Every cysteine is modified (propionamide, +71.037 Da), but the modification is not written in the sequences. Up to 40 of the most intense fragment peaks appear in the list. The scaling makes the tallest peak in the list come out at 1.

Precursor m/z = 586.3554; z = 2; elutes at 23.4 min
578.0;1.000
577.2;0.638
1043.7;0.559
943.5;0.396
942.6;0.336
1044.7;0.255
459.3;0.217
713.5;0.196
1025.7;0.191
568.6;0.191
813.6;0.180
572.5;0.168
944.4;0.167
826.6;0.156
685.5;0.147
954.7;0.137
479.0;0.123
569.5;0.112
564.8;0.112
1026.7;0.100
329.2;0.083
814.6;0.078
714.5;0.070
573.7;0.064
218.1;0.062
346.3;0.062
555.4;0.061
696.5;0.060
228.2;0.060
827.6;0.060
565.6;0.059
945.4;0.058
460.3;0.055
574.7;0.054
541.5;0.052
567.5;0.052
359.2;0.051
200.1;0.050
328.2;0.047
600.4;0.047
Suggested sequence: KTEQLILQAK (99%)
Molecular formula: C52H94N14O16 | Mass error: -0.8 ppm | Share of listed intensity explained: 60% | Backbone bonds with an ion: 9 of 9 | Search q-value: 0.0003 | Precursor neutral mass: 1170.696 Da | Residues whose order the peaks leave open: none
Fragment annotation: 218.1 (y(2)+), 328.2 (y(3)-H2O+), 329.2 (y(3)-NH3+), 346.3 (y(3)+), 359.2 (b(3)+), 459.3 (y(4)+ or a(4)+), 555.4 (y(5)-NH3+), 572.5 (y(5)+), 577.2 (prec-H2O++), 600.4 (b(5)+), 685.5 (y(6)+), 696.5 (b(6)-NH3+), 713.5 (b(6)+), 714.5 (b(6)+ M+1), 813.6 (y(7)+), 814.6 (y(7)+ M+1), 826.6 (b(7)+), 827.6 (b(7)+ M+1), 942.6 (y(8)+), 954.7 (b(8)+), 1025.7 (b(9)+), 1026.7 (b(9)+ M+1), 1043.7 (y(9)+), 1044.7 (y(9)+ M+1)

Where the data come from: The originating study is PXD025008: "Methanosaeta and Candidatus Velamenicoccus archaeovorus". The protein sample was treated with trypsin for digestion. Acquisition: CID on LTQ Orbitrap Velos. Fragment masses are of low resolution, good to about 0.5 m/z.